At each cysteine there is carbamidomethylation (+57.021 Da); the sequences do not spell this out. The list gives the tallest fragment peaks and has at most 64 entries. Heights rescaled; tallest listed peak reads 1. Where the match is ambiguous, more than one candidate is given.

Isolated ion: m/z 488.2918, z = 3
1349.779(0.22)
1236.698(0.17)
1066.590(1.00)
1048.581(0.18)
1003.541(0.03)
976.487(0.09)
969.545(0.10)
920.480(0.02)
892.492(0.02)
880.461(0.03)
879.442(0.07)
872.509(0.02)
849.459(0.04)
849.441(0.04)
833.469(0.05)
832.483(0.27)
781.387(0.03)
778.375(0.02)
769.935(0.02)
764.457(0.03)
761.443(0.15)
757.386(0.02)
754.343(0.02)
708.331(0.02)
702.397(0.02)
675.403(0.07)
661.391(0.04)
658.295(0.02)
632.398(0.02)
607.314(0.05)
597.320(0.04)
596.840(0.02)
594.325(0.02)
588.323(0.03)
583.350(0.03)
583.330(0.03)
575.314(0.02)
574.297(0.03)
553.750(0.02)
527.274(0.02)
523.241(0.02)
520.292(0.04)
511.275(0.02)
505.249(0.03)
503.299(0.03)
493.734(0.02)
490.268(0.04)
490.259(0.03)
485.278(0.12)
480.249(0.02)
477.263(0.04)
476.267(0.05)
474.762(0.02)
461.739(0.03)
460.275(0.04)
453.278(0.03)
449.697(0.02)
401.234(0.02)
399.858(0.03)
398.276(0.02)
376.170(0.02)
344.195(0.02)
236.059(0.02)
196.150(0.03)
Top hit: LLAVPHATLSIEAK
Probability: 99%
Monoisotopic mass: 1461.8555 Da; Backbone bonds with an ion: 8 of 13; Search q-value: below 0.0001; From protein: TraR/DksA family transcriptional regulator (D1631_04570, A0A3M7TCP6); Protein positions: 109-122; Observed mass: 1461.854 Da; Residues whose order the peaks leave open: T8-S10, I11-K14
Assigned peaks: 460.275: y4, 476.267: y9-H2O++, 485.278: y9++, 520.292: internal-PHATL, 583.330: y11++, 675.403: y13++, 761.443: y7, 832.483: y8, 969.545: y9, 1048.581: y10-H2O, 1066.590: y10, 1236.698: y12, 1349.779: y13

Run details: In terms of species, the sample is from Chryseobacterium nematophagum. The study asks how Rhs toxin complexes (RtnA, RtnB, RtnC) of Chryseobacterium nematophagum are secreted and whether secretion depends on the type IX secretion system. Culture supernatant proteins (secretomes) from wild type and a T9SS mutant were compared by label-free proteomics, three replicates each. Sample details: material: culture supernatant (secreted proteins); time: overnight culture; extract: TCA precipitation. The proteins underwent trypsin digestion. Note that the instrument was timsTOF HT.